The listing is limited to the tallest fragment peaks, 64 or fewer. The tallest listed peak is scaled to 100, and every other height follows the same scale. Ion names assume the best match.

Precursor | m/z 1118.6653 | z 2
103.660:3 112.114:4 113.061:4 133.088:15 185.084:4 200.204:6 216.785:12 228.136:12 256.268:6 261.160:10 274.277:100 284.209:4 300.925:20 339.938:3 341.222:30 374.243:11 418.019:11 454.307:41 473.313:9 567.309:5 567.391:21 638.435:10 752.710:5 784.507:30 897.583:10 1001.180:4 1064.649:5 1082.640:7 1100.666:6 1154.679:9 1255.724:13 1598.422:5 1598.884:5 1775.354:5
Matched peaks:
| m/z | ion |
|---|---|
| 261.160 | y2 +NK |
| 374.243 | y3 +L |
| 473.313 | y4 +V |
| 784.507 | y7 +PTL |
| 897.583 | y8 +L |
| 1154.679 | y11 +GEA |
| 1255.724 | y12 +T |
| 1598.884 | y15 +DDI |
| 228.136 | b2 +(carb)-AL |
| 341.222 | b3 +L |
| 454.307 | b4 +I |
| 567.391 | b5 +I |
| 638.435 | b6 +A |
ID: (carb)-ALLIIADDITGEALPTLVLNK (prob. 0.90)
PTMs: carbamylation on the N-terminus
Elemental formula: C101H174N24O32
Precursor error: +19.4 ppm
Matched intensity: 48%
Cleavages seen: 12 of 20
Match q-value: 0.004
Precursor neutral mass: 2235.316 Da
Order not fixed by the main ion series: A1-L2, D7-I9, G11-A13, P15-L17, N20-K21

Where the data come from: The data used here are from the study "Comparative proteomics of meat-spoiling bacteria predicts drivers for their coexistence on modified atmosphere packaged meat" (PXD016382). Digest: trypsin. The instrument was Q Exactive HF-X, and the fragmentation method was HCD.